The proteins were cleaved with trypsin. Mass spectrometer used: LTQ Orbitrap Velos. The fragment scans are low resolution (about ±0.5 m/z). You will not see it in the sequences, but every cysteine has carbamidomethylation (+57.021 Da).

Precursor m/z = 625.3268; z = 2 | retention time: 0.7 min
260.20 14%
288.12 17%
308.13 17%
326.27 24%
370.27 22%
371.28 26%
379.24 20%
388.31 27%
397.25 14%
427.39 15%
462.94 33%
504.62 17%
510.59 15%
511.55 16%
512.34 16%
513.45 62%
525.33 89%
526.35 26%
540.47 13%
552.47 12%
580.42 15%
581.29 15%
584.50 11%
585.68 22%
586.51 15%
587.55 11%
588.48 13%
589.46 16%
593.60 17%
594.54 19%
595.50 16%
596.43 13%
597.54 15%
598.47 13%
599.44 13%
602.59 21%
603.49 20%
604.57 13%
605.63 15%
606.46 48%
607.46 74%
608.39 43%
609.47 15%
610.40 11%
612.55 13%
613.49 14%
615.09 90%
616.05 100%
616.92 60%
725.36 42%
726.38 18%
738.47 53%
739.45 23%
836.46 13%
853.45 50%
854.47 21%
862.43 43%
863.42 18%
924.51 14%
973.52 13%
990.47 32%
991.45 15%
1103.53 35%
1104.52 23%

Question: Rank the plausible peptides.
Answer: [-17.0265]-QITADNVHQLK [very high]

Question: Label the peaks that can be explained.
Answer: 616.05 -> precursor-H2O 2+, 525.33 -> y4, 513.45 -> y9 2+, 738.47 -> y6, 853.45 -> y7, 862.43 -> b8, 725.36 -> b7, 1103.53 -> b10, 462.94 -> y8 2+, 990.47 -> b9, 388.31 -> y3, 526.35 -> y4 13C, 371.28 -> y3-NH3, 326.27 -> b3, 1104.52 -> b10 13C, 739.45 -> y6 13C, 370.27 -> y3-H2O, 854.47 -> y7 13C, 379.24 -> b4-H2O, 863.42 -> b8 13C, 726.38 -> b7 13C, 308.13 -> b3-H2O, 512.34 -> b5, 427.39 -> y7 2+, 991.45 -> b9 13C, 397.25 -> b4, 260.20 -> y2, 924.51 -> y8, 973.52 -> b9-NH3, 836.46 -> y7-NH3

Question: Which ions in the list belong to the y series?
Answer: y2, y3, y4, y6, y7, y8 and y9.

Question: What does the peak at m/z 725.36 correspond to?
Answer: Peak m/z 725.36 -> b7: the first 7 residues (QITADNV), charge 1+.

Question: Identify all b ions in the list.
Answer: b3, b4, b5, b7, b8, b9 and b10.